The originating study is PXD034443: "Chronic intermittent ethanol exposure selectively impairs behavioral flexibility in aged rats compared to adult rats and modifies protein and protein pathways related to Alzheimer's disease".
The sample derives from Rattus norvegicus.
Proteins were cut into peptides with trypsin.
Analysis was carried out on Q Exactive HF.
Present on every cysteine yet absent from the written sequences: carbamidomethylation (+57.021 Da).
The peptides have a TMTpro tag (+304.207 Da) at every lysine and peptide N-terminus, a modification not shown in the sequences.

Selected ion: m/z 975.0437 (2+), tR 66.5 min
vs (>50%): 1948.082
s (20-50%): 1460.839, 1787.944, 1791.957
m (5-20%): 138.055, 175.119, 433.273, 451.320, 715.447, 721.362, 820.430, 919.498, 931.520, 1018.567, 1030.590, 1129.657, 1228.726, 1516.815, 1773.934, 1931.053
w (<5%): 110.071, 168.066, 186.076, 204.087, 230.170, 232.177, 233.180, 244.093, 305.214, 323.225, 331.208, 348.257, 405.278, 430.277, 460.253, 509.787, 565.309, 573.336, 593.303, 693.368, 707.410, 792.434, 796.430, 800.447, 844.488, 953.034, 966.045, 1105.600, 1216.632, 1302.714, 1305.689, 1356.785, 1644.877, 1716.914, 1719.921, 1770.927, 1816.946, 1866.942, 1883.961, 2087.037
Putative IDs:
1. QCQVVVSEATIVGVR - 99%
Mods: only the fixed ones
Elemental formula: C77[13C]7H146N22[15N]2O26S
Monoisotopic mass: 1948.0736 Da
Cleavages seen: 12 of 14
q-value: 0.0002
Observed mass: 1948.073 Da
Residues whose order the peaks leave open: T10-I11, G13-V14
Fragment matches: 1516.815 = y14 | 1129.657 = y11 | 820.430 = b4 | 433.273 = b1 | 919.498 = b5 | 1030.590 = y10 | 931.520 = y9 | 715.447 = y7 | 721.362 = b3 | 175.119 = y1 | 1228.726 = y12 | 1018.567 = b6 | 1356.785 = y13 | 305.214 = cleaved tag | 593.303 = b2 | 966.045 = prec-H2O++ | 405.278 = a1 | 792.434 = a4 | 430.277 = y4 | 1305.689 = b9 | 1216.632 = b8-H2O | 693.368 = a3 | 844.488 = y8 | 1105.600 = b7 | 565.309 = a2 | 331.208 = y3